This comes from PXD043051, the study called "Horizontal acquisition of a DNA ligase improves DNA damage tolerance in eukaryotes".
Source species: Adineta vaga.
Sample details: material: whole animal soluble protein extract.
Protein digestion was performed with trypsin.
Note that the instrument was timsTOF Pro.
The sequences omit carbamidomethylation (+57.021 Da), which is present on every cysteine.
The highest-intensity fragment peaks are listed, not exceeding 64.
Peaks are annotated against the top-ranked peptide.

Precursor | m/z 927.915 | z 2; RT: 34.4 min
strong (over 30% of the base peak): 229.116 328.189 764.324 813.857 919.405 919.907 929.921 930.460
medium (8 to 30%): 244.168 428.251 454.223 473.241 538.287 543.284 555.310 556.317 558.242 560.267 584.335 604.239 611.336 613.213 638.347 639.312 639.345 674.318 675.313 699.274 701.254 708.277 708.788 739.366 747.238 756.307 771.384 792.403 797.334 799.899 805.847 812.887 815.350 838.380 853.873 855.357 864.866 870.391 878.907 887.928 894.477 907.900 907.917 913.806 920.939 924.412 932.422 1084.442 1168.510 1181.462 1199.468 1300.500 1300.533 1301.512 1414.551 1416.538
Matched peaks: b(3) = 328.189; prec-NH3++ isotope = 919.907; b(2) = 229.116; prec-NH3++ = 919.405; y(13)++ = 764.324; y(14)++ = 813.857; y(12) = 1414.551; y(9) = 1084.442; b(7) = 771.384; y(5) = 560.267; y(10) = 1199.468; y(8) = 924.412; b(6)-NH3 = 639.345; y(12)-NH3++ = 699.274; b(5) = 555.310; b(6)-H2O = 638.347; y(4) = 473.241; y(2) = 244.168; int(VINT) = 428.251; y(6) = 674.318; b(5)-NH3 = 538.287; y(11) = 1300.500; y(10)-H2O = 1181.462
Top candidate: VEVINTDCSYNSNDPK (confidence 0.99)
Theoretical neutral mass: 1853.8102 Da
Intensity explained: 51%
Bonds covered: 11 of 15
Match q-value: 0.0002
Order taken from the database: V1-E2, S9-Y10, N13-D14, P15-K16